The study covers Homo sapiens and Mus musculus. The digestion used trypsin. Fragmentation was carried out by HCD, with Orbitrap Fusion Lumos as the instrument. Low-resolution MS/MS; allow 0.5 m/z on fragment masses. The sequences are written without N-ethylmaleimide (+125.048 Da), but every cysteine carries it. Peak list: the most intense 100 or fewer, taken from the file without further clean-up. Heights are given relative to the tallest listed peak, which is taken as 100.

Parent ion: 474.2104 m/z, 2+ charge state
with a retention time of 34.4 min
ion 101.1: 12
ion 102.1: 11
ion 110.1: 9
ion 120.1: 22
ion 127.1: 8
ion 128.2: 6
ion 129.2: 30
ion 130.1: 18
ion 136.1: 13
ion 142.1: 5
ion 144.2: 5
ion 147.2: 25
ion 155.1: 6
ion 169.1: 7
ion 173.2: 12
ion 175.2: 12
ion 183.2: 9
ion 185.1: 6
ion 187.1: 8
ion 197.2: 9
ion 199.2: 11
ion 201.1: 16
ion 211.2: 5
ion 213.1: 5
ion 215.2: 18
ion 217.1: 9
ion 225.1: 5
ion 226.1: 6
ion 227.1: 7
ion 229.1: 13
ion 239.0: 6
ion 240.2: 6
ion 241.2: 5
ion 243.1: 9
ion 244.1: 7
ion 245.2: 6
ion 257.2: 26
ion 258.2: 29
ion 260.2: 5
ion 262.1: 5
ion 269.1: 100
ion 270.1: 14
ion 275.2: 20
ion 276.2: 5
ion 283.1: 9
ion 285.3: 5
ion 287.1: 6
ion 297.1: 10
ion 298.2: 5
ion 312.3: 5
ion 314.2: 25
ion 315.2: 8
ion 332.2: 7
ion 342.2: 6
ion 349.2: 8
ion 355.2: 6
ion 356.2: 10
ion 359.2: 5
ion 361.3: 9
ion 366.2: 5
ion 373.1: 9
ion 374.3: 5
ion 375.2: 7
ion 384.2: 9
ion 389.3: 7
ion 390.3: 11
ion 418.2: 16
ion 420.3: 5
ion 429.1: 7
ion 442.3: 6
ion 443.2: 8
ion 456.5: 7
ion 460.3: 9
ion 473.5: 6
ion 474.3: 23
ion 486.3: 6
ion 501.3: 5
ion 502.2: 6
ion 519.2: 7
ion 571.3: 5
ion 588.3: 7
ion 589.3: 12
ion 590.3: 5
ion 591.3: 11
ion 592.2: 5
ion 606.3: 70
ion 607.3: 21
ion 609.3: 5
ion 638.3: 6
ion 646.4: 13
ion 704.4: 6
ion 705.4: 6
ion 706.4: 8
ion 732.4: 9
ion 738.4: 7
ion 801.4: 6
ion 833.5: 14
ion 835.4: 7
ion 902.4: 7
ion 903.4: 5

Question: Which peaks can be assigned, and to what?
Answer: 147.2 is y1 +K | 275.2 is y2 +Q | 390.3 is y3 +D | 519.2 is y4 +E | 606.3 is y5 +S | 342.2 is b2 +CI | 429.1 is b3 +S | 801.4 is b6 +EDQ | 129.2 is y1-H2O | 257.2 is y2-H2O | 258.2 is y2-NH3 | 373.1 is y3-NH3 | 501.3 is y4-H2O | 502.2 is y4-NH3 | 588.3 is y5-H2O | 589.3 is y5-NH3 | 201.1 is a1 | 314.2 is a2 | 590.3 is y5-NH3 iso1 | 607.3 is y5 iso1

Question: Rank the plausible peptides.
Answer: CISEDQK
Estimated confidence: high, 95%

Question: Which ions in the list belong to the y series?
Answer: y1, y2, y3, y4 and y5.

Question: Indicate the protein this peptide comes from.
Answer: Cell growth-regulating nucleolar protein (LYAR, Q9NX58, Homo sapiens), residues 51 to 57.

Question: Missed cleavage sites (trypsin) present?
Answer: There are none.